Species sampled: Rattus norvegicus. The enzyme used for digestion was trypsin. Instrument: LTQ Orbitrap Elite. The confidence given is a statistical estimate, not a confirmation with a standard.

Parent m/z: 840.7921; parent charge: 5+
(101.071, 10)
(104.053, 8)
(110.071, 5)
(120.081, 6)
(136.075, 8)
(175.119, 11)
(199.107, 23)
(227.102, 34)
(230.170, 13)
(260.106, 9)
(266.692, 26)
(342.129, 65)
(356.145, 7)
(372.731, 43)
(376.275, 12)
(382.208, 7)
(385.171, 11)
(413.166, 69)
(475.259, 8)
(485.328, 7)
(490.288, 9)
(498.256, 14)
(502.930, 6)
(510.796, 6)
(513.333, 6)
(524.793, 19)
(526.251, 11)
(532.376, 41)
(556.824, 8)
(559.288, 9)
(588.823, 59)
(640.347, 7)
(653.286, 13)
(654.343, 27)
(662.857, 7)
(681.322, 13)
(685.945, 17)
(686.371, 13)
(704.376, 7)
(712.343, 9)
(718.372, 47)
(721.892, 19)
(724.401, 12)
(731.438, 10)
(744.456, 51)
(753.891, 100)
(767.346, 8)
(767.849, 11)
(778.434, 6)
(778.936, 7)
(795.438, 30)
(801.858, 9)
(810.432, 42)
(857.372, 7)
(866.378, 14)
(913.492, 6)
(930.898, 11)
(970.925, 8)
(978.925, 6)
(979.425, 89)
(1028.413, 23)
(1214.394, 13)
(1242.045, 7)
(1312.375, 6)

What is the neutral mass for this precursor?
4198.924 Da, i.e. (m/z − 1.00728) × 5.

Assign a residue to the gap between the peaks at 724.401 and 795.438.
gap=71.037; residue=alanine (A); residue mass=71.037

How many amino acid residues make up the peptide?
A total of 33 residues.

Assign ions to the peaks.
y(1) +R: 175.119
y(2) +K[TMT6plex]: 532.376
y(2)^2: 266.692
y(4) +PD: 744.456
y(4)^2: 372.731
y(7)^2 +EED: 559.288
y(9)^2 +ED: 681.322
y(11)^2 +GD: 767.346
y(15)^2: 1028.413
y(15)^3: 685.945
b(2) +[TMT6plex]-M[Oxidation]L: 490.288
b(4) +PH: 724.401
b(5) +A: 795.438
b(7)^2 +PG: 475.259
b(8)^2 +V: 524.793
b(9)^2 +Q: 588.823
b(10)^2 +M: 654.343
b(11)^2 +Q: 718.372
b(12)^2 +A: 753.891
b(13)^2 +I: 810.432
y(12)-98^2: 801.858
y(13)-98^2: 866.378
y(14)-98^2: 930.898
y(15)-98^2: 979.425
y(20)-98^2: 1242.045
b(5)-64: 731.438
PE-28 internal: 199.107
PE internal: 227.102
QM internal: 260.106
PED internal: 342.129
PEE internal: 356.145
PGVQ internal: 382.208
PEDA internal: 413.166
PEDAI internal: 526.251
Imm-Q: 101.071
Imm-M: 104.053
Imm-H: 110.071
tag ion: 230.170
y(11)^2+i: 767.849

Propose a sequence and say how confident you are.
#1 [TMT6plex]-M[Oxidation]LPHAPGVQMQAIPEDAIPEES[Phospho]GDEDEEDPDK[TMT6plex]R | 99%

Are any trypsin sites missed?
1; cleavage was missed after K32.